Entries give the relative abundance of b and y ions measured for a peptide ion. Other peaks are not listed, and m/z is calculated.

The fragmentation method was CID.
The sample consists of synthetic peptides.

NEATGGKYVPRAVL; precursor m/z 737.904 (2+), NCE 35
244.093 9 b2
315.130 10 b3
416.178 7 b4
458.309 4 y4
473.199 3 b5
501.808 3 y9^2
530.221 10 b6
555.361 100 y5
580.843 32 y11^2
587.304 10 b11^2
616.362 78 y12^2
622.823 9 b12^2
654.430 43 y6
658.315 24 b7
672.357 53 b13^2
680.883 24 y13^2
817.493 85 y7
821.379 15 b8
920.447 38 b9
945.588 14 y8
1002.609 21 y9
1017.500 1 b10
1059.631 49 y10
1160.679 26 y11
1231.716 10 y12

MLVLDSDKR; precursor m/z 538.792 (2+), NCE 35
175.119 11 y1
245.132 38 b2
303.214 100 y2
310.654 2 y5^2
344.200 34 b3
367.196 5 y6^2
416.730 64 y7^2
418.241 3 y3
457.284 6 b4
473.272 19 y8^2
505.273 20 y4
572.311 10 b5
620.300 51 y5
659.343 2 b6
733.384 78 y6
774.370 58 b7
832.452 58 y7
902.465 1 b8
945.536 6 y8

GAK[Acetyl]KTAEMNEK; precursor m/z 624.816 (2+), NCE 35
276.155 6 y2
299.171 73 b3
300.179 8 b6^2
390.198 9 y3
427.266 5 b4
430.221 2 b8^2
475.734 3 y8^2
487.242 2 b9^2
521.239 35 y4
528.314 14 b5
551.763 15 b10^2
560.787 69 y9^2
596.306 7 y10^2
599.351 10 b6
650.281 14 y5
721.319 31 y6
728.394 18 b7
822.366 100 y7
859.434 9 b8
950.461 56 y8
973.477 7 b9
1102.520 16 b10
1120.567 6 y9

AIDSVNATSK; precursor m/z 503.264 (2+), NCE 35
185.128 18 b2
234.145 4 y2
300.155 9 b3
335.193 5 y3
387.187 5 b4
406.230 4 y4
411.204 2 y8^2
467.746 3 y9^2
486.256 12 b5
520.273 23 y5
600.299 3 b6
619.341 9 y6
671.336 3 b7
706.373 15 y7
772.384 3 b8
821.400 100 y8

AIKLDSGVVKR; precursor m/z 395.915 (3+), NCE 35
157.115 14 b3^2
175.119 5 y1
185.128 5 b2
201.645 3 y3^2
251.179 2 y4^2
279.690 2 y5^2
303.214 6 y2
313.223 1 b3
314.687 1 b6^2
323.206 36 y6^2
380.719 8 y7^2
402.282 11 y3
426.307 2 b4
437.261 36 y8^2
501.351 100 y4
506.314 1 b10^2
541.334 12 b5
558.372 4 y5
645.404 2 y6
685.388 3 b7
760.431 2 y7
784.456 1 b8
873.515 1 y8

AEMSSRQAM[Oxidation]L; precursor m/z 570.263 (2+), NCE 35
201.087 8 b2
279.137 14 y2
332.127 4 b3
350.174 5 y3
395.679 1 b7^2
404.703 4 y7^2
419.159 3 b4
431.198 3 b8^2
470.223 36 y8^2
478.233 5 y4
504.716 100 b9^2
506.192 4 b5
534.744 1 y9^2
634.334 5 y5
662.293 8 b6
721.366 9 y6
790.351 9 b7
808.398 19 y7
861.388 29 b8
939.439 12 y8
1008.424 2 b9

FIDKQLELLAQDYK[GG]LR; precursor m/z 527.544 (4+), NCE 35
175.119 1 y1
261.160 5 b2
288.203 4 y2
347.206 3 y4^2
373.216 1 b6^2
374.208 2 y8^3
404.719 2 y5^2
411.903 4 y9^3
437.737 6 b7^2
468.749 3 y6^2
494.279 3 b8^2
504.282 20 b4
530.341 3 y3
550.821 5 b9^2
560.809 19 y8^2
586.340 3 b10^2
617.351 100 y9^2
632.340 2 b5
654.034 5 y15^3
681.872 4 y10^2
693.404 4 y4
707.882 1 b12^2
738.414 1 y11^2
745.424 2 b6
808.431 6 y5
874.467 4 b7
936.490 2 y6
987.551 3 b8
1007.527 1 y7

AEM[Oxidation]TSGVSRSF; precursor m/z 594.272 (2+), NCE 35
201.087 3 b2
253.118 23 y2
348.122 13 b3
409.219 26 y3
420.714 3 y8^2
449.170 17 b4
468.216 18 b9^2
494.232 66 y9^2
496.251 100 y4
511.732 51 b10^2
536.202 25 b5
558.753 11 y10^2
652.341 87 y6
692.292 37 b7
739.373 45 y7
779.324 12 b8
840.421 51 y8
935.425 49 b9
987.456 18 y9
1022.457 9 b10

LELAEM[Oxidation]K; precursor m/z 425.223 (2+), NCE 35
243.134 47 b2
294.148 4 y2
304.160 1 y5^2
356.218 7 b3
494.228 19 y4
556.298 2 b5
607.312 100 y5
736.355 6 y6

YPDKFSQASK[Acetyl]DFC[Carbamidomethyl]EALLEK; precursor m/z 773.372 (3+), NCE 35
261.123 1 b2
276.155 11 y2
287.184 2 y5^2
376.150 7 b3
389.239 38 y3
431.721 10 y7^2
433.706 3 b7^2
469.224 7 b8^2
502.324 28 y4
504.245 10 b4
505.255 20 y8^2
512.740 4 b9^2
562.768 6 y9^2
573.361 40 y5
597.793 13 b10^2
647.821 33 y10^2
651.314 7 b5
655.307 81 b11^2
691.337 36 y11^2
702.403 41 y6
726.856 15 y12^2
728.841 35 b12^2
738.346 10 b6
790.885 7 y13^2
808.856 13 b13^2
834.401 7 y14^2
862.434 86 y7
866.404 21 b7
873.377 17 b14^2
907.935 7 y15^2
908.896 14 b15^2
937.441 38 b8
965.438 37 b16^2
971.983 14 y16^2
1009.502 70 y8
1021.980 30 b17^2
1024.473 23 b9
1029.496 33 y17^2
1078.022 35 y18^2
1086.501 23 b18^2
1124.529 100 y9
1194.579 10 b10
1294.635 17 y10
1309.606 11 b11
1381.667 10 y11
1452.704 3 y12
1456.674 3 b12

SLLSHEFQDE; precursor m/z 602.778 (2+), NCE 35
201.123 10 b2
263.087 47 y2
314.207 5 b3
391.146 16 y3
401.239 2 b4
471.738 9 b8^2
502.720 29 y8^2
529.251 72 b9^2
538.214 15 y4
559.262 4 y9^2
667.257 10 y5
804.316 5 y6
814.409 42 b7
891.348 15 y7
942.468 100 b8
1004.432 23 y8
1057.495 27 b9